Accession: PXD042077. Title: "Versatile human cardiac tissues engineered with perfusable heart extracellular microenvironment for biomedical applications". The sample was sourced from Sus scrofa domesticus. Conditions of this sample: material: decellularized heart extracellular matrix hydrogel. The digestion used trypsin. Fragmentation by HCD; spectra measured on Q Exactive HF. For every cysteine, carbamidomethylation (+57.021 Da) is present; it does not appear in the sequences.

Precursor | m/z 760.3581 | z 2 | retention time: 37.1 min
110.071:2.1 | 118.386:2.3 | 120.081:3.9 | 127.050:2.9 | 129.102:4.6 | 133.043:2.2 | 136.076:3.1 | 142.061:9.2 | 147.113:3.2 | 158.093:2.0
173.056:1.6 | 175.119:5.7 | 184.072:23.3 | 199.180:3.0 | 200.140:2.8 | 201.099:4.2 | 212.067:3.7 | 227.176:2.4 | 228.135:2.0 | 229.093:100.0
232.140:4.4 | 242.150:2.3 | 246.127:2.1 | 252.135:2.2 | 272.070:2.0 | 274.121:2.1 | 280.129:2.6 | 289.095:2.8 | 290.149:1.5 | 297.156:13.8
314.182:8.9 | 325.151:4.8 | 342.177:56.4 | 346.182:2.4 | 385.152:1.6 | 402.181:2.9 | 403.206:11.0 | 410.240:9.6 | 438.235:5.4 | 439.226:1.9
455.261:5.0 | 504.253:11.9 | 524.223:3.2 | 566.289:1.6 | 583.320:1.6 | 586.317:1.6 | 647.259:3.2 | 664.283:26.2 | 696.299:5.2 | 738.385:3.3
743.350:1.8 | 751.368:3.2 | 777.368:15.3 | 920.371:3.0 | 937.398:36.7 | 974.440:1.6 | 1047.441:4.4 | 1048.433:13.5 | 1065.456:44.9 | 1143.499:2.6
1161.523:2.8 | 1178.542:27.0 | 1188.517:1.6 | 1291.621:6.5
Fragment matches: no assignments
Plausible peptides: no peptide assigned